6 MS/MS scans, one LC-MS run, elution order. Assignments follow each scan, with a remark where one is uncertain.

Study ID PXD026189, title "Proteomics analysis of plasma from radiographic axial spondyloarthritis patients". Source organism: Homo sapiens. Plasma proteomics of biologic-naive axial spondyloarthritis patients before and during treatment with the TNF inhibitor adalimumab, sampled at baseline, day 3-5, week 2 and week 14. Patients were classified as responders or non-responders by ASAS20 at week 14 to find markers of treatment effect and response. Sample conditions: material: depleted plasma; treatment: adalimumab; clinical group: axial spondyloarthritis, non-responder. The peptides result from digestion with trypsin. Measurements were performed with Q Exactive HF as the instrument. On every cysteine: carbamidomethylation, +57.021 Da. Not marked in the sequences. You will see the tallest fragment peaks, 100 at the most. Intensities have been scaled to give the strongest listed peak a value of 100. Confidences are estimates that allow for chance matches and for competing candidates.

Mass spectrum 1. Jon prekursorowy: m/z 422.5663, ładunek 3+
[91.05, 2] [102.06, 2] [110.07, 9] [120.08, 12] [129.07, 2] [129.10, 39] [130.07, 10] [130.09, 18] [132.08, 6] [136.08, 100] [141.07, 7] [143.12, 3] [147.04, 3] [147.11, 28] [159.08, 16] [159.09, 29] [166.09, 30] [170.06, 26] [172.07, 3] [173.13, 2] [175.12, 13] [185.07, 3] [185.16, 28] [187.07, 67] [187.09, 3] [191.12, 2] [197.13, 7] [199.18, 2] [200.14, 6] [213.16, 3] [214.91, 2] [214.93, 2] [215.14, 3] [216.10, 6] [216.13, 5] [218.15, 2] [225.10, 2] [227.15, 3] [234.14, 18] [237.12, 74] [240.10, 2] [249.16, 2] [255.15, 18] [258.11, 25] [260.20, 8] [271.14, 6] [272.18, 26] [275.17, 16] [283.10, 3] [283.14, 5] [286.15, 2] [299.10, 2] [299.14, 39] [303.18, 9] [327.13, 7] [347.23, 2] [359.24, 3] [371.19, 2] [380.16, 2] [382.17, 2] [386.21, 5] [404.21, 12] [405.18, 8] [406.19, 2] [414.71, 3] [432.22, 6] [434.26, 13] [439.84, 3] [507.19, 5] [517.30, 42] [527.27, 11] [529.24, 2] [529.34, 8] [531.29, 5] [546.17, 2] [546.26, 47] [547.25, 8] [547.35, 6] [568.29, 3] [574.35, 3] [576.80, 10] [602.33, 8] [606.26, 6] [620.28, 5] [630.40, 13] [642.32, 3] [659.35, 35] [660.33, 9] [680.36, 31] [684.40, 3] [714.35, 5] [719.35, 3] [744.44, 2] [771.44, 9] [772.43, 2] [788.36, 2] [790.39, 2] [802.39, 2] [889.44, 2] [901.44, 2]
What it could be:
  LVN[-17.0265]GQSHISLSK (0.45)
  LVNGQ[-17.0265]SHISLSK (0.30)
Assigned peaks for the first candidate: {"110.07": "immonium H", "129.10": "y(1)-H2O", "130.09": "y(1)-NH3", "147.11": "y(1)", "185.16": "a(2)", "213.16": "b(2)", "216.13": "y(2)-H2O", "234.14": "y(2)", "347.23": "y(3)", "434.26": "y(4)", "527.27": "y(10)(2+)", "529.34": "y(5)-H2O", "547.35": "y(5)", "568.29": "y(11)-NH3(2+)", "576.80": "y(11)(2+)", "684.40": "y(6)", "719.35": "b(7)", "771.44": "y(7)", "901.44": "b(9)-H2O"}

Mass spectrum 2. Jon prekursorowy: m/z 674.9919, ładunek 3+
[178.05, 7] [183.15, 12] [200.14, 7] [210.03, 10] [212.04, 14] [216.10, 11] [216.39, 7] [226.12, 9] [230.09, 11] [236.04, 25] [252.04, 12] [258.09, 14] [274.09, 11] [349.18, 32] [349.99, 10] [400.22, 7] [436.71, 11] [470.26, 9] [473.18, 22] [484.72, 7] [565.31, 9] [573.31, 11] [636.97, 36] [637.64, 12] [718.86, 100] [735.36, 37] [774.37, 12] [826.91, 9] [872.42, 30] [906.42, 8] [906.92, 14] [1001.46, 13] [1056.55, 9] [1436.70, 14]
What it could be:
  IPCSQ[+0.9840]PPQIEHGTIN[+0.9840]SSR (0.70)
  IPCSQPPQIEHGTIN[+0.9840]SSR with an M+1 precursor (0.20)
From protein: Complement factor H (CFH, P08603)
Protein's organism: Homo sapiens
Assigned peaks for the first candidate: {"183.15": "a(2)", "226.12": "int. PQ", "230.09": "int. PC-CO", "258.09": "int. PC", "349.18": "y(3)", "436.71": "y(8)(2+)", "718.86": "y(13)(2+)", "735.36": "y(7)", "774.37": "y(14)-H2O(2+)", "872.42": "y(8)", "906.92": "y(16)(2+)", "1001.46": "y(9)", "1436.70": "y(13)"}

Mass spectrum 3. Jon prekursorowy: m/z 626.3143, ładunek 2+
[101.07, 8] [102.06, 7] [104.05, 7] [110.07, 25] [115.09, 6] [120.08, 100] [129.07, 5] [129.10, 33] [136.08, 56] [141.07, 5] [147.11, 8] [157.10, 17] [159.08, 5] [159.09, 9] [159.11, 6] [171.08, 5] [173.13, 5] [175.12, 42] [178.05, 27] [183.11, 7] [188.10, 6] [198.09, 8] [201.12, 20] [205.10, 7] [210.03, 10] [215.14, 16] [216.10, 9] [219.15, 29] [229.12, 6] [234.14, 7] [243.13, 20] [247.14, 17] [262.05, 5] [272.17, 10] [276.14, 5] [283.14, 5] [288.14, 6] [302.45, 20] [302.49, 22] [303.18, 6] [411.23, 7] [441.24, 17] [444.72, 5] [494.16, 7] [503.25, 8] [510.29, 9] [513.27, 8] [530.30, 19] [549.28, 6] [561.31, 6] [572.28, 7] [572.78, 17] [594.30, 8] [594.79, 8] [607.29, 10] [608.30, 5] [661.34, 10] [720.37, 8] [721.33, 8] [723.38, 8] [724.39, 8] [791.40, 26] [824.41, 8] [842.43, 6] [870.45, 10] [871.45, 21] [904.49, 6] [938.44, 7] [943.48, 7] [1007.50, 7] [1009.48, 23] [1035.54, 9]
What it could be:
  LEANYMNLQR (0.99)
Mods: none
Calculated monoisotopic mass: 1250.6078 Da
From protein: Complement C3 (C3, P01024)
Protein's organism: Homo sapiens
Assigned peaks: {"101.07": "immonium Q", "102.06": "immonium E", "104.05": "immonium M", "136.08": "immonium Y", "175.12": "y(1)", "215.14": "a(2)", "243.13": "b(2)", "303.18": "y(2)", "513.27": "y(4)-NH3", "530.30": "y(4)", "661.34": "y(5)", "824.41": "y(6)", "938.44": "y(7)", "1009.48": "y(8)"}

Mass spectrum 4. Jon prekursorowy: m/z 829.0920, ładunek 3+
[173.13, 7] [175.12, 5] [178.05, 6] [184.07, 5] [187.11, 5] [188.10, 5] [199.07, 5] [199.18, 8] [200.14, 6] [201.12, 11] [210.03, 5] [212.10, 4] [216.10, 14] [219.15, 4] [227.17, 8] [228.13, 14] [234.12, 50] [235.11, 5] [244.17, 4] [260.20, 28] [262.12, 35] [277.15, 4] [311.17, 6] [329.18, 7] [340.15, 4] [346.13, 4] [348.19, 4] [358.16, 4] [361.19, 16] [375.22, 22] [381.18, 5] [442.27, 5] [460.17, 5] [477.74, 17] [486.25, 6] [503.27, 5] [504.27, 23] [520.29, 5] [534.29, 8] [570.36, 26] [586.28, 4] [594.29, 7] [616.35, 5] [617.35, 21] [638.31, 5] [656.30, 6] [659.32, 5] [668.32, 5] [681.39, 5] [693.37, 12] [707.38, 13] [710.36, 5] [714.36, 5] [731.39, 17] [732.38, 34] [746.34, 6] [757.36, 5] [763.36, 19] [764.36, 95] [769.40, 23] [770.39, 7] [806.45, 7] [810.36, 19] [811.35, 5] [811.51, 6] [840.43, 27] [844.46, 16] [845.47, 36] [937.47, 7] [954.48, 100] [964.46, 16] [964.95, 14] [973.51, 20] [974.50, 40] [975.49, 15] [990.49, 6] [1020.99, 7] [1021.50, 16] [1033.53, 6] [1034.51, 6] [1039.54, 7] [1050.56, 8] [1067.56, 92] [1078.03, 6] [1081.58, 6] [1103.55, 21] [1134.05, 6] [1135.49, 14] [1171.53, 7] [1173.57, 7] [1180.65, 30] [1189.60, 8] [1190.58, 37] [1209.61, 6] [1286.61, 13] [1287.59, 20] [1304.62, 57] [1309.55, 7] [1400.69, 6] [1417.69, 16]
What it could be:
  NFVASHIANILNSEELDIQ[+0.9840]DLK with an M+1 precursor (0.90)
Mods: deamidation on Q19
Calculated monoisotopic mass: 2483.2544 Da
From protein: Apolipoprotein B-100 (APOB, P04114)
Protein's organism: Homo sapiens
Assigned peaks: {"199.18": "int. IL-CO", "200.14": "int. NI-CO", "227.17": "int. IL", "228.13": "int. NI", "234.12": "a(2)", "260.20": "y(2)", "262.12": "b(2)", "340.15": "int. ELD-H2O", "358.16": "int. ELD", "361.19": "b(3)", "375.22": "y(3)", "460.17": "int. NSEE", "477.74": "b(9)(2+)", "486.25": "y(4)-H2O", "504.27": "y(4)", "534.29": "b(10)(2+)", "617.35": "y(5)", "638.31": "b(6)-H2O", "714.36": "y(6)-H2O", "732.38": "y(6)", "769.40": "b(7)", "840.43": "b(8)", "845.47": "y(7)", "954.48": "b(9)", "974.50": "y(8)", "1067.56": "b(10)", "1103.55": "y(9)", "1180.65": "b(11)", "1190.58": "y(10)", "1286.61": "y(11)-H2O", "1287.59": "y(11)-NH3", "1304.62": "y(11)", "1400.69": "y(12)-NH3", "1417.69": "y(12)"}

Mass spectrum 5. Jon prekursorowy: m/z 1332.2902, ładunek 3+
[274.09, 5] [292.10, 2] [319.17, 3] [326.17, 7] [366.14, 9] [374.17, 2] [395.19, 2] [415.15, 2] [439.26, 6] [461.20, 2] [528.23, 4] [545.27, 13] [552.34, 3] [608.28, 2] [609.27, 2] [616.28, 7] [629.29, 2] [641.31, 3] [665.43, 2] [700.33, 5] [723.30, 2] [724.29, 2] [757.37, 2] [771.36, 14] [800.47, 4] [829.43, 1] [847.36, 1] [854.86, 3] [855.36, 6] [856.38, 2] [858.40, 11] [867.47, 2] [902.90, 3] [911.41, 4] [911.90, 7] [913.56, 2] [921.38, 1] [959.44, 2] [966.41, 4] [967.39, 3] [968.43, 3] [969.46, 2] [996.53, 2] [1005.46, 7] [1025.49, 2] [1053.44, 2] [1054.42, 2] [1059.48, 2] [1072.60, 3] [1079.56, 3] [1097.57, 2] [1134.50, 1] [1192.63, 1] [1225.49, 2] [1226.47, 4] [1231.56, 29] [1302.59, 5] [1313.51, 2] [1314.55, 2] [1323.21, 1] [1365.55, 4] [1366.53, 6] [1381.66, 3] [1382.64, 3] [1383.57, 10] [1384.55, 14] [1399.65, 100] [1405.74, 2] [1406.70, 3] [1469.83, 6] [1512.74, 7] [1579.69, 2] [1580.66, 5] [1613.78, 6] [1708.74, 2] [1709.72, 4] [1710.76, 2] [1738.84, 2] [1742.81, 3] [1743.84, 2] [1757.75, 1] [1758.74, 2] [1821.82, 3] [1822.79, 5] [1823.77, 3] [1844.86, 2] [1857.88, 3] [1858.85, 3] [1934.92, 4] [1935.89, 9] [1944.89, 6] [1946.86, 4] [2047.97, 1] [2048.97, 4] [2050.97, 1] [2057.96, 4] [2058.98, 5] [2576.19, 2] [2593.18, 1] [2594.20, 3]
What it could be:
  LHDNQNGW[+3.9949]SGDSAPVELILSDETLPAPEFSPEPESGR (0.30)
Assigned peaks: {"319.17": "y(3)", "326.17": "int. PVE", "374.17": "int. PEF", "395.19": "int. PAPE", "439.26": "int. PVEL", "461.20": "int. PEFS", "545.27": "y(5)", "552.34": "int. PVELI", "608.28": "b(5)", "616.28": "y(11)(2+)", "629.29": "int. PAPEFS", "665.43": "int. PVELIL", "700.33": "y(13)(2+)", "771.36": "y(7)", "847.36": "b(16)-H2O(2+)", "856.38": "b(16)(2+)", "858.40": "y(8)", "969.46": "b(18)(2+)", "1005.46": "y(9)", "1134.50": "y(10)", "1231.56": "y(11)", "1302.59": "y(12)", "1382.64": "b(26)(2+)", "1399.65": "y(13)", "1512.74": "y(14)", "1613.78": "y(15)", "1742.81": "y(16)", "1944.89": "y(18)", "2050.97": "b(19)", "2057.96": "y(19)", "2058.98": "y(19) iso1"}

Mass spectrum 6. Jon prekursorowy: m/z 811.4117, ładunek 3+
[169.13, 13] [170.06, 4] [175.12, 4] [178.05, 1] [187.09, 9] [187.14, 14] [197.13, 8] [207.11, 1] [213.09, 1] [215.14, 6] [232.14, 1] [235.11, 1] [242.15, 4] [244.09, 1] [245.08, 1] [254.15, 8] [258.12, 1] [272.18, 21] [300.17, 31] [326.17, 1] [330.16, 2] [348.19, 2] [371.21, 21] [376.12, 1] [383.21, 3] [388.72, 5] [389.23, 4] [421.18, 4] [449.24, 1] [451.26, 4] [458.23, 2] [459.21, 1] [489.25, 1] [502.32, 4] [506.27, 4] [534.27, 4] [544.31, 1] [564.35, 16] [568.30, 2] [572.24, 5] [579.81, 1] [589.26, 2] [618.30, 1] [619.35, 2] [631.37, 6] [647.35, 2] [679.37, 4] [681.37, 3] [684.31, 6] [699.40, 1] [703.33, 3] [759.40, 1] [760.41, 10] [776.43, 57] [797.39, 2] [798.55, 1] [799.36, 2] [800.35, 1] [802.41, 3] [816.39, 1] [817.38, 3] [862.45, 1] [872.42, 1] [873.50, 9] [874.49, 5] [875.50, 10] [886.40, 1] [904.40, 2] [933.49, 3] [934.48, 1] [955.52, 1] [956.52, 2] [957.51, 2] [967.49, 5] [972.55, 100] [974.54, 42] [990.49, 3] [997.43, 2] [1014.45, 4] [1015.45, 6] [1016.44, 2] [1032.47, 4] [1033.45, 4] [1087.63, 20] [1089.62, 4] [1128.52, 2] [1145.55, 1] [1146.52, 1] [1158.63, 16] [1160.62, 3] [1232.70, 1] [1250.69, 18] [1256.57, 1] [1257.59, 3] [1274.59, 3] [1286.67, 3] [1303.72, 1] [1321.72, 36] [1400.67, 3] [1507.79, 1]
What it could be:
  TIDQ[+0.9840]MLNSELQWPVPDIYLR (0.65)
  TIDQMLN[+0.9840]SELQWPVPDIYLR (0.25)
From protein: Apolipoprotein B-100 (APOB, P04114)
Protein's organism: Homo sapiens
Assigned peaks for the first candidate: {"175.12": "y(1)", "187.14": "a(2)", "197.13": "b(2)-H2O", "213.09": "int. PD", "215.14": "b(2)", "242.15": "int. LQ", "245.08": "int. DQ[+0.9840]", "326.17": "int. PDI", "330.16": "b(3)", "376.12": "int. DQ[+0.9840]M", "383.21": "int. WPV", "388.72": "y(6)(2+)", "451.26": "y(3)", "458.23": "int. SELQ", "459.21": "b(4)", "564.35": "y(4)", "572.24": "b(5)-H2O", "579.81": "y(9)(2+)", "679.37": "y(5)", "703.33": "b(6)", "759.40": "y(6)-NH3", "776.43": "y(6)", "799.36": "b(7)-H2O", "800.35": "b(7)-NH3", "817.38": "b(7)", "875.50": "y(7)", "886.40": "b(8)-H2O", "904.40": "b(8)", "955.52": "y(8)-NH3", "956.52": "y(8)-NH3 iso1", "972.55": "y(8)", "1015.45": "b(9)-H2O", "1016.44": "b(9)-NH3", "1033.45": "b(9)", "1128.52": "b(10)-H2O", "1146.52": "b(10)", "1158.63": "y(9)", "1256.57": "b(11)-H2O", "1257.59": "b(11)-NH3", "1274.59": "b(11)", "1286.67": "y(10)"}